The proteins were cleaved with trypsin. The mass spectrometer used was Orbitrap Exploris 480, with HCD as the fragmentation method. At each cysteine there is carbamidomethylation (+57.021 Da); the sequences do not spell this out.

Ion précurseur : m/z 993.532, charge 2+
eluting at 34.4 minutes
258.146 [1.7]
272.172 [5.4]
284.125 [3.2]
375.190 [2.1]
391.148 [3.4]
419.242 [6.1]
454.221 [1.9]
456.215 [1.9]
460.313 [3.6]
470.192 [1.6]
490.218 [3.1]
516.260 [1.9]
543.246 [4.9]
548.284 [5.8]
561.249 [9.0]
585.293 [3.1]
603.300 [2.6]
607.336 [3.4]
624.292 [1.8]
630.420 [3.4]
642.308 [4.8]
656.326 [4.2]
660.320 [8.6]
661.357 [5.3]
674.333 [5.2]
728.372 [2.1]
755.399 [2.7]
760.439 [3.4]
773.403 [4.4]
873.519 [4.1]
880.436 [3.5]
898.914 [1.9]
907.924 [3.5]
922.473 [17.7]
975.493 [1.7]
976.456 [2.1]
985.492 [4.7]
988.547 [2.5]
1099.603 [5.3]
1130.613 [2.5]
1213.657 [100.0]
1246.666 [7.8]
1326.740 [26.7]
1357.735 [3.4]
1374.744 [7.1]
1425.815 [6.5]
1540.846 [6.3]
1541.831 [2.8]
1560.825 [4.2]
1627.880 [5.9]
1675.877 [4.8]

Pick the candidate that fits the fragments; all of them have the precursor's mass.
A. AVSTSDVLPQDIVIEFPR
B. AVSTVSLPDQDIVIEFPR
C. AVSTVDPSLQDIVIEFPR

Answer: A

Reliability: 99%
Labelled peaks:
272.172  y2
419.242  y3
548.284  y4
661.357  y5
760.439  y6
873.519  y7
988.547  y8
1213.657  y10
607.336  y10(2+)
1326.740  y11
1425.815  y12
1540.846  y13
1627.880  y14
258.146  b3
561.249  b6
660.320  b7
773.403  b8
543.246  b6-18
642.308  b7-18
755.399  b8-18
375.190  VSTS internal
391.148  STSD internal